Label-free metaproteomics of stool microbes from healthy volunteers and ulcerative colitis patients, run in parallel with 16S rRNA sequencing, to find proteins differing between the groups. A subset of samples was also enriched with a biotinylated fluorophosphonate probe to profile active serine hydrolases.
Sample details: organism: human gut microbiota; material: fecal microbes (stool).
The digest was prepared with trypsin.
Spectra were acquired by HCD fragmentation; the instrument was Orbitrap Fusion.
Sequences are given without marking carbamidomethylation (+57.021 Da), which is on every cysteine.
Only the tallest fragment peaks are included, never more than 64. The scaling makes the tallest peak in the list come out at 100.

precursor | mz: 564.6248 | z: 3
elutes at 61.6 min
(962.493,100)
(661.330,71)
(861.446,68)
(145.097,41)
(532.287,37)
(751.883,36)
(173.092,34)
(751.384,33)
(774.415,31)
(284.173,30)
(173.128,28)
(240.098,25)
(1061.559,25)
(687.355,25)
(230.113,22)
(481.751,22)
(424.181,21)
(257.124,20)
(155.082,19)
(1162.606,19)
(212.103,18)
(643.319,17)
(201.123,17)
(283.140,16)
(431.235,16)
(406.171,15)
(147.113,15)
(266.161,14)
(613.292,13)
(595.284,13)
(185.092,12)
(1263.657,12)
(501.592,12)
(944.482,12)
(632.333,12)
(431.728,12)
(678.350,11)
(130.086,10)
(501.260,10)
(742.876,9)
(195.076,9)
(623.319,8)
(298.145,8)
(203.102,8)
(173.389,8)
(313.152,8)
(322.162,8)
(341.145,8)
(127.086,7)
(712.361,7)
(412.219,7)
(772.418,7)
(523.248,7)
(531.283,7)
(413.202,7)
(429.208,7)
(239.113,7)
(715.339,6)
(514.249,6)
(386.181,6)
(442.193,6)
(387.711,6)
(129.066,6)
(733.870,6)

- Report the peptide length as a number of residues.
  It has 15 residues.

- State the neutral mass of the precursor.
  It is 1690.853 Da, since (m/z − 1.00728) × 3 gives that value.

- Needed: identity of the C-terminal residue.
  K, lysine.

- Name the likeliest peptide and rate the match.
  {"ATQQTTVTSIETFHK": "confident"}

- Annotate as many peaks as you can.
  y1-NH3 130.086, a2 145.097, y1 147.113, b2-H2O 155.082, b2 173.092, internal-TV-CO 173.128, internal-TT-H2O 185.092, internal-TV 201.123, internal-TT 203.102, internal-TQ-H2O 212.103, internal-TQ 230.113, internal-QQ 257.124, y2-H2O 266.161, b3-H2O 283.140, y2 284.173, y5-H2O(2+) 322.162, internal-TFH 386.181, y6(2+) 387.711, b4 429.208, y8(2+) 481.751, y9(2+) 531.283, y4 532.287, b6-H2O 613.292, y11(2+) 632.333, y5-H2O 643.319, y5 661.330, y12-H2O(2+) 687.355, b7-H2O 712.361, y13-H2O(2+) 751.384, y13-NH3(2+) 751.883, y6 774.415, y7 861.446, y8-H2O 944.482, y8 962.493, y9 1061.559, y10 1162.606, y11 1263.657

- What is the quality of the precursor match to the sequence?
  The m/z calculates to 564.6248, so the error is 0.0 ppm.

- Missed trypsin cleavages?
  There are none.

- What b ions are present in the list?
  b2 and b4.

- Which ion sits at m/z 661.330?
  Ion y5 is the peak at m/z 661.330: the last 5 residues (ETFHK), charge 1+.